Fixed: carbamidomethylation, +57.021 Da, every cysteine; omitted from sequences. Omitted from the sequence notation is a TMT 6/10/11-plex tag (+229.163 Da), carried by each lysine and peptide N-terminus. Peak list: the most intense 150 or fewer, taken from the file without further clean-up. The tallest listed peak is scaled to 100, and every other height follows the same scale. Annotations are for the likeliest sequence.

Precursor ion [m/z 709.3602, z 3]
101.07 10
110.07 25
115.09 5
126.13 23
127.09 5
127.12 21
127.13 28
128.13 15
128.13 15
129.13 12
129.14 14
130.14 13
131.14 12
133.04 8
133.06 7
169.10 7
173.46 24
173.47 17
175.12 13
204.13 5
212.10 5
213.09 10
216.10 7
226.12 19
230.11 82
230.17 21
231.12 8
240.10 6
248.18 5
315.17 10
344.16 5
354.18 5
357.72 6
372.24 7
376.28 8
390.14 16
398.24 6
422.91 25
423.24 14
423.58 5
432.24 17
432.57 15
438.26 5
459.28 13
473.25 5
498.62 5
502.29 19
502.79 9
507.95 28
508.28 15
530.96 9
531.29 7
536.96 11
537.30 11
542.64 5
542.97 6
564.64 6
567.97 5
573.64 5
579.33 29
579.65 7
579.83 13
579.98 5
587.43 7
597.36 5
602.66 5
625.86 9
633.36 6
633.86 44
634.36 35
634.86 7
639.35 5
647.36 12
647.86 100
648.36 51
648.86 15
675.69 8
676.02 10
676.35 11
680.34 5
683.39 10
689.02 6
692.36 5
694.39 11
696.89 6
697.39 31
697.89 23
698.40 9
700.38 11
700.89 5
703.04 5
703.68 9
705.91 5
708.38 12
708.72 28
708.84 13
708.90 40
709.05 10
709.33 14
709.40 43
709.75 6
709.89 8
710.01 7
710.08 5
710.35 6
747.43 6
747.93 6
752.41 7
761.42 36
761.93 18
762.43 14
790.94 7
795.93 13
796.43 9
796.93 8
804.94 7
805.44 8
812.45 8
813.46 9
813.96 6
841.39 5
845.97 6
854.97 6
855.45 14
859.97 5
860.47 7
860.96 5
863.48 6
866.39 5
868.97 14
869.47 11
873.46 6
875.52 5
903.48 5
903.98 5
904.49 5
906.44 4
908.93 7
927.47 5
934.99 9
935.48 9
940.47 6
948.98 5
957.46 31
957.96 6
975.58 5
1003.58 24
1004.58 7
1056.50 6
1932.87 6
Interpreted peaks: y(1) +N = 133.06; y(2) +P = 230.11; y(3) +C = 390.14; b(1) +K = 587.43; b(3) +CQ = 875.52; b(3)^2 = 438.26; b(4) +Q = 1003.58; b(4)^2 = 502.29; b(6)^2 +PG = 579.33; b(7)^2 +H = 647.86; b(8)^2 +V = 697.39; b(9)^2 +Q = 761.42; b(10)^2 +S = 804.94; b(11)^2 +Q = 868.97; b(12)^2 +C = 948.98; y(2)-H2O = 212.10; y(2)-NH3 = 213.09; b(7)-NH3^2 = 639.35; b(10)-H2O^2 = 795.93; b(11)-H2O^2 = 859.97; b(11)-NH3^2 = 860.47; b(12)-NH3^2 = 940.47; a(4) = 975.58; prec-NH3^3 = 703.68; internal QS = 216.10; internal QP = 226.12; internal VQS = 315.17; internal QSQ = 344.16; internal QQP = 354.18; imm Q = 101.07; imm H = 110.07; imm C(cam) = 133.04; intact tag = 230.17; tag reporter = 126.13; tag reporter = 127.12; tag reporter = 127.13; tag reporter = 128.13; tag reporter = 128.13; tag reporter = 129.13; tag reporter = 129.14; tag reporter = 130.14; tag reporter = 131.14; y(2) M+1 = 231.12; b(4)^2 M+1 = 502.79; b(6)^2 M+1 = 579.83; b(7)^2 M+1 = 648.36; b(7)^2 M+2 = 648.86; b(8)^2 M+1 = 697.89; b(8)^2 M+2 = 698.40; b(9)^2 M+1 = 761.93; b(9)^2 M+2 = 762.43; b(10)-H2O^2 M+1 = 796.43; b(10)-H2O^2 M+2 = 796.93; b(10)^2 M+1 = 805.44; b(11)-NH3^2 M+1 = 860.96; b(11)^2 M+1 = 869.47; b(4) M+1 = 1004.58
Top hit: KCQQPGHVQSQCPN
Chance of being right: 99%
Other possibilities: none in contention
Chemical formula: C82[13C]8H146N26[15N]2O27S2 | Mass error: +1.2 ppm | Intensity explained: 50% | Bond coverage: 11 of 13 | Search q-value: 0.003 | Protein match: DNA-binding protein hexbp-like protein (CTHT_0063610, G0SEG0) | Position in protein: 152-165 | Species: Chaetomium thermophilum | Observed mass: 2125.059 Da | Order not fixed by the main ion series: C2-Q3, P5-G6

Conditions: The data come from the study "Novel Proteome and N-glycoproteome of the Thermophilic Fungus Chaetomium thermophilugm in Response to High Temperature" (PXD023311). This one is from Thermochaetoides thermophila. The sample was digested using trypsin. Instrument used: Q Exactive Plus. Fragmentation used: HCD.